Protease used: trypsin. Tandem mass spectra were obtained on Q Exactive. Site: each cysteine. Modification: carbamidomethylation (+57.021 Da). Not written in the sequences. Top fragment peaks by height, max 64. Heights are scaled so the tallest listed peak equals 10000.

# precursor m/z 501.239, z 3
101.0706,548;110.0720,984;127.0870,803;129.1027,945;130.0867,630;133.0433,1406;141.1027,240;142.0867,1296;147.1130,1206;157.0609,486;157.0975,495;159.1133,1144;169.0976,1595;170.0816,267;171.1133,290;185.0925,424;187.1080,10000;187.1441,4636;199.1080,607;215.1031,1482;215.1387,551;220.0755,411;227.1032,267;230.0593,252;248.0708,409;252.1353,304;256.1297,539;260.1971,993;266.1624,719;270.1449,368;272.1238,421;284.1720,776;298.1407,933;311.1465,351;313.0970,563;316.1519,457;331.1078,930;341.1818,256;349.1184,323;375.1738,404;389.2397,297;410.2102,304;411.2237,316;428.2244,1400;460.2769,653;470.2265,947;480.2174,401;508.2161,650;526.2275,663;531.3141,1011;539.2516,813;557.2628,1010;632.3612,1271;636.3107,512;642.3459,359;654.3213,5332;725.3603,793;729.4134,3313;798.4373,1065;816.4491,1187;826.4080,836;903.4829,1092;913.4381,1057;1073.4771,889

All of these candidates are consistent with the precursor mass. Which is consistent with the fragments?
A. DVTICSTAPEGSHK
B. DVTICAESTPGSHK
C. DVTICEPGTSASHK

The answer is A, DVTICSTAPEGSHK.

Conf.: 0.99
Annotated peaks: imm. H (110.0720) | y1-H2O (129.1027) | y1-NH3 (130.0867) | imm. C(cam) (133.0433) | internal AP-CO (141.1027) | y1 (147.1130) | internal AP (169.0976) | a2 (187.1080) | internal TI-CO (187.1441) | internal PE-CO (199.1080) | b2 (215.1031) | internal TI (215.1387) | internal CS-CO (220.0755) | internal PE (227.1032) | internal CS-H2O (230.0593) | internal CS (248.0708) | internal TAP-H2O (252.1353) | y2-H2O (266.1624) | internal TAP (270.1449) | y2 (284.1720) | b3-H2O (298.1407) | b3 (316.1519) | internal CST-H2O (331.1078) | internal CST (349.1184) | y4-H2O (410.2102) | b4-H2O (411.2237) | y4 (428.2244) | internal PEGSH (508.2161) | y5-H2O (539.2516) | y5 (557.2628) | y6-H2O (636.3107) | y6 (654.3213) | y7 (725.3603) | y8 (826.4080) | y9 (913.4381) | y10 (1073.4771)
Likely also present: VSSPTAAEIK/2 at m/z 501.78, with y2 (260.1971) | y3 (389.2397) | y4 (460.2769) | y5 (531.3141) | y6 (632.3612) | y7 (729.4134) | y8 (816.4491) | y9 (903.4829)